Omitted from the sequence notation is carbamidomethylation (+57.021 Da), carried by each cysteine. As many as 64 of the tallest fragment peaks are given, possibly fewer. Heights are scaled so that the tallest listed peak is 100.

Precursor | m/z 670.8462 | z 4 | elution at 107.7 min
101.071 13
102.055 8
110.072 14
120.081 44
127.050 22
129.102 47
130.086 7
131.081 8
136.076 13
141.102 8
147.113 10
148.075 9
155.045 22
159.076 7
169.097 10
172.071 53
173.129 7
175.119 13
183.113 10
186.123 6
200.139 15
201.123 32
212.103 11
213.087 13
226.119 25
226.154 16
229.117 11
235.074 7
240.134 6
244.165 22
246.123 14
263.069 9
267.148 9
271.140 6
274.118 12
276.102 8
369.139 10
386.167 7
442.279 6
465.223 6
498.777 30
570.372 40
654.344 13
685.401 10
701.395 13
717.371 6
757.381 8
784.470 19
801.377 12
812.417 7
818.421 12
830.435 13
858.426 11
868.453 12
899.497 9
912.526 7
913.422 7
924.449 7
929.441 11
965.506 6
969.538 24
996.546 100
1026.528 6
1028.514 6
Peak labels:
147.11  y1
244.17  y2
570.37  y5
685.40  y6
784.47  y7
899.50  y8
996.55  y9
498.78  y9^2+
172.07  b2
271.14  b3
386.17  b4
129.10  y1-18
130.09  y1-17
226.15  y2-18
155.05  b2-17
369.14  b4-17
654.34  internal PKIEGE
101.07  imm. Q
102.06  imm. E
Sequence: GNVDISAPKIEGEM(ox)QVPDVDIRGPK
Probability: 0.90
Modified residues: oxidation on M14 | Precursor mass error: +0.7 ppm | Explained intensity: 46% | Cleavages seen: 10 of 24 | From protein: Neuroblast differentiation-associated protein AHNAK (AHNAK, Q09666) | Organism: Homo sapiens | Residues the ladder does not order: G1-N2, I5-V16, I21-G23

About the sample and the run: The material is from Homo sapiens. Sample conditions: material: primary fibroblasts; treatment: untreated control; extract: nuclear protein fraction; method: LC-MS/MS Q Exactive, data-dependent, label-free. Digestion of the proteins employed trypsin. Precursor fragmentation: HCD.